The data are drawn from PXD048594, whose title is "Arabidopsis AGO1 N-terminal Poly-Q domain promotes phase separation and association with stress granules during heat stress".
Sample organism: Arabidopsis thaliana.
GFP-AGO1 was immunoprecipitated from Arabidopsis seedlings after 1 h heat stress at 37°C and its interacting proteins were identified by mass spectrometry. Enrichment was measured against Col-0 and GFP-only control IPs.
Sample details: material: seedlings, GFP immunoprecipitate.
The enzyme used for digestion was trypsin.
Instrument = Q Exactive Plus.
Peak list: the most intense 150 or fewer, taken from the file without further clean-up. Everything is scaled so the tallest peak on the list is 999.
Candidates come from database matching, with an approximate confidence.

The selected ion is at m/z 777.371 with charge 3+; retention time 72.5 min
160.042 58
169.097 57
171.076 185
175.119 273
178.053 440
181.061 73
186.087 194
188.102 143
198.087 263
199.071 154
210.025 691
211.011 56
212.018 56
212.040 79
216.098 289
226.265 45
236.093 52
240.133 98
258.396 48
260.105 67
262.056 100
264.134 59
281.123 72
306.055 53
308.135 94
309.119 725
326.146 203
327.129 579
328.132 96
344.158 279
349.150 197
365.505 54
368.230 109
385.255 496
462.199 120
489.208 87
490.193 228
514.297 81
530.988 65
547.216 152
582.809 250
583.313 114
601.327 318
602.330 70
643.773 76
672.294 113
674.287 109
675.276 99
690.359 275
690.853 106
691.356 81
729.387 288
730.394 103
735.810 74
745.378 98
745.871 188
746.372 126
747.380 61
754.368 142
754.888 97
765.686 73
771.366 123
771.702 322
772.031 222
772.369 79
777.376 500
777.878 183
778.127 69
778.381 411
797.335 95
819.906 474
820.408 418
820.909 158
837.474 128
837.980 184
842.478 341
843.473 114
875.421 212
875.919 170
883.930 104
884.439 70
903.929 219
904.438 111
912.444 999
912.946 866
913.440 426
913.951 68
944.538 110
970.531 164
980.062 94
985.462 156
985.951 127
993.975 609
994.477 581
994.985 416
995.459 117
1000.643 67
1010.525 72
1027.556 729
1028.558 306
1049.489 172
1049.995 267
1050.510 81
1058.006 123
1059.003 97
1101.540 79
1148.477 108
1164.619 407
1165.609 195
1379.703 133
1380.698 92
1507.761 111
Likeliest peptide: QSQYGQMQSQHGQLQSEPIR
Confidence: 99%
Could also be: none
Chemical formula: C96H152N32O34S
Calculated monoisotopic mass: 2329.0869 Da
Share of listed intensity explained: 70%
Precursor neutral mass: 2329.091 Da
Labelled peaks: 175.119 y1; 186.087 int GQ; 188.102 a2; 198.087 b2-H2O; 199.071 b2-NH3; 216.098 b2; 260.105 int QM; 326.146 b3-H2O; 327.129 b3-NH3; 328.132 b3-NH3 isotope; 344.158 b3; 349.150 int QYG; 368.230 y3-NH3; 385.255 y3; 489.208 b4-H2O; 490.193 b4-NH3; 514.297 y4; 547.216 b5-NH3; 582.809 y10++; 583.313 y10++ isotope; 601.327 y5; 602.330 y5 isotope; 643.773 b11-NH3++; 674.287 b6-H2O; 675.276 b6-NH3; 690.359 y12++; 729.387 y6; 730.394 y6 isotope; 735.810 b13-H2O++; 745.378 y13-H2O++; 745.871 y13-NH3++; 746.372 y13-NH3++ isotope; 771.366 p-H2O+++; 771.702 p-NH3+++; 772.031 p-NH3+++ isotope; 772.369 p-NH3+++ 2nd isotope; 819.906 y14++; 820.408 y14++ isotope; 820.909 y14++ 2nd isotope; 842.478 y7; 875.421 y15-NH3++; 875.919 y15-NH3++ isotope; 883.930 y15++; 884.439 y15++ isotope; 903.929 y16-NH3++; 904.438 y16-NH3++ isotope; 912.444 y16++; 912.946 y16++ isotope; 913.440 y16++ 2nd isotope; 970.531 y8; 985.462 y17-NH3++; 993.975 y17++; 994.477 y17++ isotope; 994.985 y17++ 2nd isotope; 1010.525 y9-NH3; 1027.556 y9; 1028.558 y9 isotope; 1049.489 y18-NH3++; 1049.995 y18-NH3++ isotope; 1058.006 y18++; 1148.477 b10-H2O; 1164.619 y10; 1379.703 y12; 1380.698 y12 isotope; 1507.761 y13